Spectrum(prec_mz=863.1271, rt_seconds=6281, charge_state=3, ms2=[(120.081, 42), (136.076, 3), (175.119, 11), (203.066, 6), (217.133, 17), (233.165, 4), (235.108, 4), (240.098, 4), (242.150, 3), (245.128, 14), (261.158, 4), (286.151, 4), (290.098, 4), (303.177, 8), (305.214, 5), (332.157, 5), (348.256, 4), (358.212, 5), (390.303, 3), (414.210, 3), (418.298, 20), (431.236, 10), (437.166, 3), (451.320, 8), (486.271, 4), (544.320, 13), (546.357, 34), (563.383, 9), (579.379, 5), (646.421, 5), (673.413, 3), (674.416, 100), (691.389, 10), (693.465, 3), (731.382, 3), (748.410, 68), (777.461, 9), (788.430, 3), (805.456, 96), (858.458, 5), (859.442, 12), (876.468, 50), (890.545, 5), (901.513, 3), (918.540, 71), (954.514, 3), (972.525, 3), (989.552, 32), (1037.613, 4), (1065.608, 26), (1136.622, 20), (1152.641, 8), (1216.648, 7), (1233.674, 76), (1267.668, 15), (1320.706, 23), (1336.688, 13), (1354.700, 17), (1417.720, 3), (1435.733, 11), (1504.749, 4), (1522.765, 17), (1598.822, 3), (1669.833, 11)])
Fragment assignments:
674.416 → b3
805.456 → b4
1233.674 → y10
918.540 → b5
748.410 → y6
876.468 → y7
120.081 → F immonium
546.357 → b2
989.552 → y8
1065.608 → b6
1320.706 → y11
1136.622 → y9
418.298 → b1
1522.765 → y13
1354.700 → b9
217.133 → internal PF-28
1267.668 → b8
245.128 → internal PF
544.320 → y4
1336.688 → b9-18
859.442 → y7-17
1435.733 → y12
1669.833 → y14
175.119 → y1
691.389 → y5
431.236 → y3
777.461 → a4
1152.641 → b7
303.177 → y2
1216.648 → y10-17
203.066 → internal SD
890.545 → a5
646.421 → a3
305.214 → whole tag
358.212 → internal PFL
235.108 → internal FS
233.165 → internal LF-28
486.271 → internal PFLQ
1504.749 → y13-18
290.098 → internal SDS
1037.613 → a6
286.151 → y2-17
261.158 → internal LF
242.150 → internal LQ
414.210 → y3-17
390.303 → a1
437.166 → internal FSDS
731.382 → y6-17
1598.822 → b11
901.513 → b5-17
1417.720 → y12-18
788.430 → b4-17
972.525 → y8-17
Call: (+304.21)-LQQMLFSDSPFLQGFLQQR - 99%
Modified residues: a TMTpro tag on the N-terminus | Bonds covered: 18 of 18 | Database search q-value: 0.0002 | Taxon: Rattus norvegicus | Measured neutral mass: 2586.359 Da

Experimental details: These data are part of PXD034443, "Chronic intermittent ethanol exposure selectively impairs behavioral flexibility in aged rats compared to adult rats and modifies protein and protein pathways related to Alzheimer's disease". Origin (species): Rattus norvegicus. Sample details: material: hippocampus; time: aged (70 weeks old at start); tmt mix: ethanol gavage and water gavage rats; fraction: 24. Digestion: trypsin. Note that the instrument was Q Exactive HF.